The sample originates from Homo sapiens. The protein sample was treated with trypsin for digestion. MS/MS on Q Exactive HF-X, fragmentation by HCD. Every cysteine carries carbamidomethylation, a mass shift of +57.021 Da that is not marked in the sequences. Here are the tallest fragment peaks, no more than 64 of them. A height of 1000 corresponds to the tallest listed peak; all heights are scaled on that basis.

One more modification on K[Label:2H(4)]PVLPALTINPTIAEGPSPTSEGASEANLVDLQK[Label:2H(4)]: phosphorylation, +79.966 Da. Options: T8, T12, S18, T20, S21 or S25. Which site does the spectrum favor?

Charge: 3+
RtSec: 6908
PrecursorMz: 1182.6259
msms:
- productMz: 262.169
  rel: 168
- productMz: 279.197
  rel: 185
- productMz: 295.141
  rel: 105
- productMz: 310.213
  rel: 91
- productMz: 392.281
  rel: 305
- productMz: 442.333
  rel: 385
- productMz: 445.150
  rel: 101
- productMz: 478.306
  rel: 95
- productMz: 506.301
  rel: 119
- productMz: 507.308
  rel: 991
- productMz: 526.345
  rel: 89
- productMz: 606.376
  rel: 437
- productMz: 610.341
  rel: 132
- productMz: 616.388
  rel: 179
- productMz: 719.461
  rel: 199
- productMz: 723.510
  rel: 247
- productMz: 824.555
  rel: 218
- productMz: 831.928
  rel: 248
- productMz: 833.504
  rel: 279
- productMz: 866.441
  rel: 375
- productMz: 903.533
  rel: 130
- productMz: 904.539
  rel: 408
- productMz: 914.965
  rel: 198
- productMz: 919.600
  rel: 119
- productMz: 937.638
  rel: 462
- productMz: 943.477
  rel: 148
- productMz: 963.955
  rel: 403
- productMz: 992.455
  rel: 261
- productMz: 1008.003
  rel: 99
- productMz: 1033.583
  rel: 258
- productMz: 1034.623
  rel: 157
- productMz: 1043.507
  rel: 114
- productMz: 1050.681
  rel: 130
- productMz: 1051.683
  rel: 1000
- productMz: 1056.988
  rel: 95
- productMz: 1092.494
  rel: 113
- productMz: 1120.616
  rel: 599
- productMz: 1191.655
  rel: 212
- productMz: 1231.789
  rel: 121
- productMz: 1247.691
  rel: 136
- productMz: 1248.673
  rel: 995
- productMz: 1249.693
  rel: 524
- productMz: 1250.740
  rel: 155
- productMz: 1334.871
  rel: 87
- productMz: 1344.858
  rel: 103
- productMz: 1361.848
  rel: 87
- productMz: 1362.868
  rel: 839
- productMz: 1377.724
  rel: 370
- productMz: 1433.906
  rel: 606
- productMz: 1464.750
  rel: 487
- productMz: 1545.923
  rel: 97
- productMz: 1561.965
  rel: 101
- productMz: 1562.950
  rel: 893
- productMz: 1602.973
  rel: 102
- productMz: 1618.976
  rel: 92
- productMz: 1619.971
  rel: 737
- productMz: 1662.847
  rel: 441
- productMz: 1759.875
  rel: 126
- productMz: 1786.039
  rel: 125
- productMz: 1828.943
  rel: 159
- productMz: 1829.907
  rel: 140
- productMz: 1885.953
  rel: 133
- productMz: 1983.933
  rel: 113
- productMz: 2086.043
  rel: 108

The answer is S18, corresponding to K[Label:2H(4)]PVLPALTINPTIAEGPS[Phospho]PTSEGASEANLVDLQK[Label:2H(4)]. S18 fits y16++ at 831.928 and y16+ at 1662.847; the alternative, T20, fails to. What is seen for y16++ at 831.928, y14+ at 1464.750 and y16+ at 1662.847 fits S18 and does not fit S21. S18 accounts for b13+ at 1362.868, b15+ at 1562.950 and b16+ at 1619.971, which T12 cannot do.

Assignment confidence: almost certain, 99%
Ions assigned:
1051.683,b10+
1248.673,y12+
507.308,y4+
1562.950,b15+
1362.868,b13+
1619.971,b16+
1433.906,b14+
1120.616,y10+
1464.750,y14+
937.638,b9+
1662.847,y16+
606.376,y5+
904.539,y8+
963.955,y18++
442.333,b4+
866.441,y17-H3PO4++
1377.724,y13+
392.281,y3+
833.504,y7+
1033.583,y9+
831.928,y16++
723.510,b7+
824.555,b8+
1191.655,y11+
719.461,y6+
914.965,y18-H3PO4++
279.197,y2+
616.388,b12-H2O++
262.169,y2-NH3+
943.477,y19-H3PO4++
1885.953,y19-H3PO4+
1786.039,b18-H3PO4+
1983.933,y19+
2086.043,y21-H3PO4+
1344.858,b13-H2O+
1008.003,y20-H3PO4++
1545.923,b15-NH3+
1056.988,y20++
478.306,internal PVLPA
310.213,internal PVL
526.345,b10++
1334.871,a13+